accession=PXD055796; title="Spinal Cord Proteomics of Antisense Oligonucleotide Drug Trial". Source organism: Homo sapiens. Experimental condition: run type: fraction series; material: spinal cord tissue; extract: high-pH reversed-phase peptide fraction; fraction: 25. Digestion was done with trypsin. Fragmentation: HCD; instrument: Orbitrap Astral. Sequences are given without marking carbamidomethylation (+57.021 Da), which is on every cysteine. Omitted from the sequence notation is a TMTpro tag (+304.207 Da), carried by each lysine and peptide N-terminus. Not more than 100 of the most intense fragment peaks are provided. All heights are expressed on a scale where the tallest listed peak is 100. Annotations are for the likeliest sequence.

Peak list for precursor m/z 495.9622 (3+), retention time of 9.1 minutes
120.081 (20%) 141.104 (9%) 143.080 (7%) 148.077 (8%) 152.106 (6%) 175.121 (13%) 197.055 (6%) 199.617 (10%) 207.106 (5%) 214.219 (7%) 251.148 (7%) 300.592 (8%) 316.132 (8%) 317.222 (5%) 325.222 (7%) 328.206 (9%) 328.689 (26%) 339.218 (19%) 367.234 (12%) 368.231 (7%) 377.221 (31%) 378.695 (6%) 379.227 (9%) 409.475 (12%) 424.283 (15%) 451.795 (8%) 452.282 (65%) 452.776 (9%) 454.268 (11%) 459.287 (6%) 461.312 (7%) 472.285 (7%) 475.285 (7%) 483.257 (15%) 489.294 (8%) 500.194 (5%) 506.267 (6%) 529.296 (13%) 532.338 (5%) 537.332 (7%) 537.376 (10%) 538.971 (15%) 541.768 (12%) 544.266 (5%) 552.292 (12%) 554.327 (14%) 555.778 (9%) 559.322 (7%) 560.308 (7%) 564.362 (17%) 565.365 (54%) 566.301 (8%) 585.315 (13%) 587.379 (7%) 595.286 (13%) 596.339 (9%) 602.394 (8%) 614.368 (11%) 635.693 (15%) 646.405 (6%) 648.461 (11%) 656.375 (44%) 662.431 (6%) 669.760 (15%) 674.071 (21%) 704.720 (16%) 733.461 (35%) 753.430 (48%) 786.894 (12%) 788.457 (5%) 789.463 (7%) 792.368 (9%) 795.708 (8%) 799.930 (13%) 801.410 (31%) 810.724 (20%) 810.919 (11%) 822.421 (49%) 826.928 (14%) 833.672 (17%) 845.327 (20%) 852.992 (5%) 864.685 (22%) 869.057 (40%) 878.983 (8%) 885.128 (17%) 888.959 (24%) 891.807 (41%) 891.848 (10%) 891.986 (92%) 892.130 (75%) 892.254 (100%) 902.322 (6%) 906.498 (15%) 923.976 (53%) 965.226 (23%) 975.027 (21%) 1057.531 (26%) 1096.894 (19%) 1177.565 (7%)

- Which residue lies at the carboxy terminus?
  Arginine, written R.

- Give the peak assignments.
  y1 +R = 175.121; y4 +SPL = 472.285; y5 +S = 559.322; y6 +P = 656.375; y6 2+ = 328.689; y7 +P = 753.430; y7 2+ = 377.221; b1 +F = 452.282; b2 +I = 565.365; b3 +P = 662.431; b4 +A = 733.461; y3-NH3 = 368.231; a1 = 424.283; a2 = 537.376; imm. F = 120.081

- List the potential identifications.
  FIPAPPSSPLR
Conf.: 0.99